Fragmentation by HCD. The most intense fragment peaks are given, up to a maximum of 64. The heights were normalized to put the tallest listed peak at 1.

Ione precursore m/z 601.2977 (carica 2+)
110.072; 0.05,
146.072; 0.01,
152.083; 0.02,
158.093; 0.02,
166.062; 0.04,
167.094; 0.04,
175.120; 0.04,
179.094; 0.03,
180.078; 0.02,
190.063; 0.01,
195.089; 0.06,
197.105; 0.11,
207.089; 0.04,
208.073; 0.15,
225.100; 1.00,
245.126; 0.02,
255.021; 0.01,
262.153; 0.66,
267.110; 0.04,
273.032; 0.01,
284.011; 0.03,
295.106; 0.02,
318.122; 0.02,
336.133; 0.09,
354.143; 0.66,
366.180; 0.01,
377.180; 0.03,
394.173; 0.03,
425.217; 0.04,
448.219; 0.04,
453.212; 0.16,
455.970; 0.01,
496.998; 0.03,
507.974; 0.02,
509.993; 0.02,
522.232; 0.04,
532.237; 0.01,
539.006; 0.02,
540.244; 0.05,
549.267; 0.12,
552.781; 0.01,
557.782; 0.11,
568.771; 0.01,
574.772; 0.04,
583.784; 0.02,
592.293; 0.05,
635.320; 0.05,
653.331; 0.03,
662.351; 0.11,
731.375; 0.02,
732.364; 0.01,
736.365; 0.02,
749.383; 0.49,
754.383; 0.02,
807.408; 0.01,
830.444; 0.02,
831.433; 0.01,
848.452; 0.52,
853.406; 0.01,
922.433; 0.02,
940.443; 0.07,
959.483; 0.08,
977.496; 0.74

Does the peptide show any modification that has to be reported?
No, there is none to report.

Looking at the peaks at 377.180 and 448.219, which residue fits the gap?
The distance between the peaks is 71.039, which fits the residue mass of alanine (A), 71.037.

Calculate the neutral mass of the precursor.
Taking the proton mass 1.00728 off the m/z and then multiplying by 2 gives 1200.581 Da.

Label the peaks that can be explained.
110.072,imm H
158.093,y1-NH3
175.120,y1
197.105,a2
207.089,b2-H2O
225.100,b2
245.126,y2-NH3
262.153,y2
267.110,int(HE)
336.133,b3-H2O
354.143,b3
366.180,int(HEV)
377.180,y3
425.217,a4
448.219,y4
453.212,b4
522.232,b5-H2O
532.237,y5-NH3
540.244,b5
549.267,y5
557.782,y10^2
592.293,prec-H2O^2
635.320,b6-H2O
653.331,b6
662.351,y6
731.375,y7-H2O
732.364,y7-NH3
736.365,b7-H2O
749.383,y7
754.383,b7
807.408,b8-H2O
830.444,y8-H2O
831.433,y8-NH3
848.452,y8
922.433,b9-H2O
940.443,b9
959.483,y9-H2O
977.496,y9

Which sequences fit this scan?
SHEVSLTADSR
Match confidence: very high

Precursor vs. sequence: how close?
The m/z should be 601.2940 in theory, so the error is +6.1 ppm.

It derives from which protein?
Protocadherin gamma-A1 (PCDHGA1, Q9Y5H4), residues 754 to 764; the same sequence is also encoded elsewhere (other genes: 7).

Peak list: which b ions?
b2, b3, b4, b5, b6, b7 and b9.